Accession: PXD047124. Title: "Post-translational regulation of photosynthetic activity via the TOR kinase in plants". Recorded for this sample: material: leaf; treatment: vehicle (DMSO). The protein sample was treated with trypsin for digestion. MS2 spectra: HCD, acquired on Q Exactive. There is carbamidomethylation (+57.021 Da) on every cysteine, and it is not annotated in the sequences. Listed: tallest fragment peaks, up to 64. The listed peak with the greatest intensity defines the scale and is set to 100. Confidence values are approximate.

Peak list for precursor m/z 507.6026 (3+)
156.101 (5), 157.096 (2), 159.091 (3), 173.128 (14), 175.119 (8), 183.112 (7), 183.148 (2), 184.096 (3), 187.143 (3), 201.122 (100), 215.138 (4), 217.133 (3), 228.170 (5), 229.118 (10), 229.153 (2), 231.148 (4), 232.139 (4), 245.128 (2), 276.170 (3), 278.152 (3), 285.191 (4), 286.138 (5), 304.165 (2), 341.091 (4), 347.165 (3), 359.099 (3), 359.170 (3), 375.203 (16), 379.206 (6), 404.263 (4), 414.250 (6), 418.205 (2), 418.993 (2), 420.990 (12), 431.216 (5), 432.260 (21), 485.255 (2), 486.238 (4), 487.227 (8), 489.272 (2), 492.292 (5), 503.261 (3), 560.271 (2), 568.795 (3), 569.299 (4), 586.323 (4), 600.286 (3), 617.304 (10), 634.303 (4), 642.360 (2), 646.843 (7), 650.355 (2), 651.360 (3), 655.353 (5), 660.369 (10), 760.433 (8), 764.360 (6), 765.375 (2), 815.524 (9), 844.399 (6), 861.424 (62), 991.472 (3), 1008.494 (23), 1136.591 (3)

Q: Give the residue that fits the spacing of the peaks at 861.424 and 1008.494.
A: A difference of 147.070 is observed; it matches phenylalanine (F), residue mass 147.068.

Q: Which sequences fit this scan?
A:
  DLGVKFPFNQPMK (prob. 99%)

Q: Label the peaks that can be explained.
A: 157.096: internal GV; 201.122: a_2; 217.133: internal FP-CO; 228.170: internal VK; 229.118: b_2; 245.128: internal FP; 276.170: internal KF; 278.152: y_2; 285.191: internal GVK; 286.138: b_3; 359.170: internal PFN; 375.203: y_3; 431.216: y_7++; 432.260: internal GVKF; 485.255: y_4-H2O; 486.238: y_4-NH3; 487.227: internal PFNQ; 503.261: y_4; 568.795: y_9++; 569.299: y_9++ 13C; 617.304: y_5; 642.360: b_6-H2O; 646.843: y_11++; 660.369: b_6; 844.399: y_7-NH3; 861.424: y_7; 991.472: y_8-NH3; 1008.494: y_8; 1136.591: y_9

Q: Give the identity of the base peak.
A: The peak at m/z 201.122 belongs to a_2, i.e. the first 2 residues (DL), charge 1+, minus CO.

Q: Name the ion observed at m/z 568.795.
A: That peak, m/z 568.795, is y_9++: the last 9 residues (KFPFNQPMK), charge 2+.

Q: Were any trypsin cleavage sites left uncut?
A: Yes, 1: after K5.

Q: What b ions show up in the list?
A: b2, b3 and b6.